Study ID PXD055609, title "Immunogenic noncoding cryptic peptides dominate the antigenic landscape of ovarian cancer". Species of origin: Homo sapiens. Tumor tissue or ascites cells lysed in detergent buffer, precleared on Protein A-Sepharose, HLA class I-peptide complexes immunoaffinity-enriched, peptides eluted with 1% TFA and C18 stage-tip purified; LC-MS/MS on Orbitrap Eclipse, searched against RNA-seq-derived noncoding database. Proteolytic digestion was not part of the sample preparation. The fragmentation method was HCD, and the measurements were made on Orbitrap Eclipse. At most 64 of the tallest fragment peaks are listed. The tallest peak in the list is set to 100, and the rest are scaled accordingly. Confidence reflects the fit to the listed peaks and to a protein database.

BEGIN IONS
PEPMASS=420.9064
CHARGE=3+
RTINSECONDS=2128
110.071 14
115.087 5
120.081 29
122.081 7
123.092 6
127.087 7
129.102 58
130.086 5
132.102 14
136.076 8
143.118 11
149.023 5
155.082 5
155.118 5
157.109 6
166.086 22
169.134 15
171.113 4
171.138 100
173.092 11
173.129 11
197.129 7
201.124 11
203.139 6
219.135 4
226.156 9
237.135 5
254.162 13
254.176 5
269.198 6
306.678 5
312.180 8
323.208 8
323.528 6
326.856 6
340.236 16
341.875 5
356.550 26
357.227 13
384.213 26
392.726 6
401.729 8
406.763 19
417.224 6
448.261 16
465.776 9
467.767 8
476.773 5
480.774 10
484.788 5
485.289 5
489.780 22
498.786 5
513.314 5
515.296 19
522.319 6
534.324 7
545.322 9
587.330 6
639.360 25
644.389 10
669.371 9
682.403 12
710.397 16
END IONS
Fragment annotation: 120.08 F immonium; 166.09 y1; 237.14 b2-NH3; 254.16 b2; 384.21 b6^2; 417.22 y7-H2O^2; 448.26 b7^2; 489.78 b8-H2O^2; 498.79 b8^2
Ranked matches:
  RPRLEDKTVF, 0.98
Modifications: none; Chemical formula: C56H93N17O16; Precursor error: -1.0 ppm; Share of listed intensity explained: 19%; Bonds covered: 5 of 9; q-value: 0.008; Taxon: Homo sapiens